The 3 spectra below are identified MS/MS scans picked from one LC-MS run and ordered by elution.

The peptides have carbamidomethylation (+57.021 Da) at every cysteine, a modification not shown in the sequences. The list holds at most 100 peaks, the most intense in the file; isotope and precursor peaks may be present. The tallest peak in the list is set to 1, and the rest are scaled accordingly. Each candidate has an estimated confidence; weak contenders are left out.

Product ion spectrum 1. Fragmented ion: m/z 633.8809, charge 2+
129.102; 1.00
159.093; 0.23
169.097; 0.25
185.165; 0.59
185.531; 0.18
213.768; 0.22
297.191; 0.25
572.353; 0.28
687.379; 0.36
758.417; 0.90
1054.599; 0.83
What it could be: {"IVPAKADAAAALR": 0.90}
Mods: none
Calculated monoisotopic mass: 1265.7456 Da
Bonds covered: 4 of 12
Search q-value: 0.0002
What each peak is: y6 = 572.353, y7 = 687.379, y8 = 758.417, y11 = 1054.599, a2 = 185.165, internal PA = 169.097, internal PAK = 297.191

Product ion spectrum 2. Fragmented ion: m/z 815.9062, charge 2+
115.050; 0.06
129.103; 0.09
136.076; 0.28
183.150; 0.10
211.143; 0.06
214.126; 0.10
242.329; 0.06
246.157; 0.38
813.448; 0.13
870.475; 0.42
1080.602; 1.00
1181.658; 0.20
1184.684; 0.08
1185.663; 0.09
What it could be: {"GGDGYTPIGPELIDAR": 0.90}
Mods: none
Calculated monoisotopic mass: 1629.7999 Da
Bonds covered: 6 of 15
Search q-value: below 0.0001
What each peak is: y2 = 246.157, y7 = 813.448, y8 = 870.475, y10 = 1080.602, y11 = 1181.658, b2 = 115.050, internal PI-CO = 183.150, internal PI = 211.143, immonium Y = 136.076

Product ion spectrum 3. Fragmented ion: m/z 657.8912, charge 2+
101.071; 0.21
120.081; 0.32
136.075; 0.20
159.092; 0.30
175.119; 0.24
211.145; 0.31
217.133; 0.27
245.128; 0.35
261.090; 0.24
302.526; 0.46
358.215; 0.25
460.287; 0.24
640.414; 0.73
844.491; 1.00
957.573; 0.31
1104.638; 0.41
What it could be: {"LPFLGIVDTIAR": 0.90}
Mods: none
Calculated monoisotopic mass: 1313.7707 Da
Bonds covered: 5 of 11
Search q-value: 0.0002
What each peak is: y1 = 175.119, y4 = 460.287, y8 = 844.491, y9 = 957.573, y10 = 1104.638, b2 = 211.145, b3 = 358.215, internal PF-CO = 217.133, internal PF = 245.128, immonium F = 120.081

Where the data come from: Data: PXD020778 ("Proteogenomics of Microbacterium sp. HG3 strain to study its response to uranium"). Species: Microbacterium sp. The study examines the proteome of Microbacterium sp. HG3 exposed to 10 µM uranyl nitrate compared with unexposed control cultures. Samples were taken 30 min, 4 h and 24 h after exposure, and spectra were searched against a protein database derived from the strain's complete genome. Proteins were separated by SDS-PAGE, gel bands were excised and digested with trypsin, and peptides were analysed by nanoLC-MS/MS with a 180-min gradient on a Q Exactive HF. Recorded for this sample: strain: HG3. Proteins were digested with trypsin. Note that the instrument was Q Exactive HF.